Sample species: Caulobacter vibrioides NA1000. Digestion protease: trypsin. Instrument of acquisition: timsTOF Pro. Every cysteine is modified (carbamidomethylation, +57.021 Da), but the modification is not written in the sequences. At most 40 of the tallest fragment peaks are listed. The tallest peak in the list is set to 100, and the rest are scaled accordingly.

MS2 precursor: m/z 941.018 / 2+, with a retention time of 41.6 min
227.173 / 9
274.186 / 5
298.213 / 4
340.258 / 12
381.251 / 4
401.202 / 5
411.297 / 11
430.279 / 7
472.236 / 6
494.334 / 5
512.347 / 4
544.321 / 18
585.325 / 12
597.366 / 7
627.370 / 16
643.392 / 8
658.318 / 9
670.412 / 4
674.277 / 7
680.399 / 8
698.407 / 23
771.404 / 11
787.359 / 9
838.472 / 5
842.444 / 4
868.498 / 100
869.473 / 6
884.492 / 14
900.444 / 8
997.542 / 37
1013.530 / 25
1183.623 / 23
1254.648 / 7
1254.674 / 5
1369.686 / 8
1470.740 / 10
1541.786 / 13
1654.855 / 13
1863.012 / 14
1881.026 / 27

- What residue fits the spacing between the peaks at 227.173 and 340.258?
  The distance between the peaks is 113.085, which fits the residue mass of leucine or isoleucine (L/I), 113.084.

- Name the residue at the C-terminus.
  The residue is arginine (R).

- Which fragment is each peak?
  274.19 y2 +VR | 430.28 y4 +GV | 544.32 y5 +N | 643.39 y6 +V | 868.50 y8 +PQ | 997.54 y9 +E | 1183.62 y10 +W | 1254.65 y11 +A | 1369.69 y12 +D | 1470.74 y13 +T | 1541.79 y14 +A | 771.40 y14^2 | 1654.86 y15 +L | 227.17 b2 +IL | 340.26 b3 +L | 411.30 b4 +A | 512.35 b5 +T | 627.37 b6 +D | 698.41 b7 +A | 884.49 b8 +W | 1013.53 b9 +E | 494.33 b5-H2O | 680.40 b7-H2O | 670.41 a7 | 1881.03 p | 298.21 int LLA | 401.20 int LATD

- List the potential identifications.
  * ILLATDAWEPQVNGVVR (high, 99%)

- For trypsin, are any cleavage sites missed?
  Missed sites: 0.

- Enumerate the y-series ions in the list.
  y2, y4, y5, y6, y8, y9, y10, y11, y12, y13, y14 and y15.

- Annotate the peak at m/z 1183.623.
  The ion at m/z 1183.623 is y10, corresponding to the last 10 residues (WEPQVNGVVR), charge 1+.